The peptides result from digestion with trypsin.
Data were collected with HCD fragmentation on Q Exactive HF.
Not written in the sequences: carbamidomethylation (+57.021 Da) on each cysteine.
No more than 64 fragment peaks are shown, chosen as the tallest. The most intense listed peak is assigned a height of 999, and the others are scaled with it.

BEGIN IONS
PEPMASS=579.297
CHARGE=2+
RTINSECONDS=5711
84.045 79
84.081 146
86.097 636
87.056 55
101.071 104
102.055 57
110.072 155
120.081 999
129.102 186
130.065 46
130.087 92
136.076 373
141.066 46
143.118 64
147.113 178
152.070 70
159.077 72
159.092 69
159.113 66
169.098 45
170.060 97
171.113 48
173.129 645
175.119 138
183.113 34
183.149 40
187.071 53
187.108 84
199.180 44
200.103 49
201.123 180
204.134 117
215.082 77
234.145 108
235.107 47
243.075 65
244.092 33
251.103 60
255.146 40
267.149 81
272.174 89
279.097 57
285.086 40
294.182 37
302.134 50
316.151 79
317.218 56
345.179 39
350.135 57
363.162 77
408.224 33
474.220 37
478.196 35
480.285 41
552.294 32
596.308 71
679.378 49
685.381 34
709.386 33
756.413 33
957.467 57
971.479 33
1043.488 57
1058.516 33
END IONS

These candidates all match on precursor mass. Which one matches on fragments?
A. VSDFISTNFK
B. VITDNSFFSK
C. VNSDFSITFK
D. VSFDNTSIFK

(A)
Matched b and y fragment ions: 9 for A, 3 for B, 3 for C and 6 for D.

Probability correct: 99%
What each peak is:
immonium F 120.081
immonium L/I 86.097
y1-18 129.102
y1 147.113
immonium K-17 84.081
y1-17 130.087
b2 187.108
y5 596.308
a2 159.113
int SDF 350.135
immonium N 87.056
b3 302.134
b2-18 169.098
y2 294.182
y3 408.224
y6 709.386
y8 971.479
y9 1058.516